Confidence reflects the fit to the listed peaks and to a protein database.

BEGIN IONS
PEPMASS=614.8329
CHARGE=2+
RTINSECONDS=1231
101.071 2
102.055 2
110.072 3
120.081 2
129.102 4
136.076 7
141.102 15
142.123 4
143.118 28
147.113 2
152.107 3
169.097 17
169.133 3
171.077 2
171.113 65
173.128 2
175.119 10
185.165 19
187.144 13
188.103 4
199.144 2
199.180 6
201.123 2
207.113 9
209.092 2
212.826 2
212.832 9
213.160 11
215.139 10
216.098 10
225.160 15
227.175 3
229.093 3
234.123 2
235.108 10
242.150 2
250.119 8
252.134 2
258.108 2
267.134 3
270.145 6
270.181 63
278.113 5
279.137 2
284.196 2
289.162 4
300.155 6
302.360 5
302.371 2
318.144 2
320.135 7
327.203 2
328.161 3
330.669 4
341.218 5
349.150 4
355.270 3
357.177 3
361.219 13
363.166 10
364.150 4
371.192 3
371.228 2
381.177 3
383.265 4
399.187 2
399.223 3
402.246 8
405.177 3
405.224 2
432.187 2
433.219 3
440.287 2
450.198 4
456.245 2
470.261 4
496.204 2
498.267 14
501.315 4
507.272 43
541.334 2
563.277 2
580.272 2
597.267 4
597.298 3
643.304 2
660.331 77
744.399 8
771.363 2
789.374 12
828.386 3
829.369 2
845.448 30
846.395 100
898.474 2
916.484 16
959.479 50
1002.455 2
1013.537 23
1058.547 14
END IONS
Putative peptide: AVVLGEPSDSVR (prob. 99%)
Modified residues: none; Formula: C52H89N15O19; Calculated monoisotopic mass: 1227.6459 Da; Precursor mass error: +4.3 ppm; Explained intensity: 53%; Backbone bonds with an ion: 8 of 11; Cleavage: one end was not made by the enzyme
Peak labels: imm E at 102.055; a2 at 143.118; b2 at 171.113; y1 at 175.119; internal-VL-CO at 185.165; internal-VV at 199.144; internal-VL at 213.160; b3 at 270.181; internal-LGE at 300.155; y6²⁺ at 330.669; a4 at 355.270; y3 at 361.219; b4 at 383.265; internal-VLGE at 399.223; b5 at 440.287; y5 at 563.277; y6-NH3 at 643.304; y6 at 660.331; y7-H2O at 771.363; y7 at 789.374; y8-H2O at 828.386; y8-NH3 at 829.369; y8 at 846.395; y9 at 959.479; y10 at 1058.547

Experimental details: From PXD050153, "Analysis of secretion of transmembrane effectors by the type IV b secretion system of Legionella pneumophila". The analysed material came from Legionella pneumophila. Digested with trypsin. Instrument and fragmentation method: Q Exactive, HCD.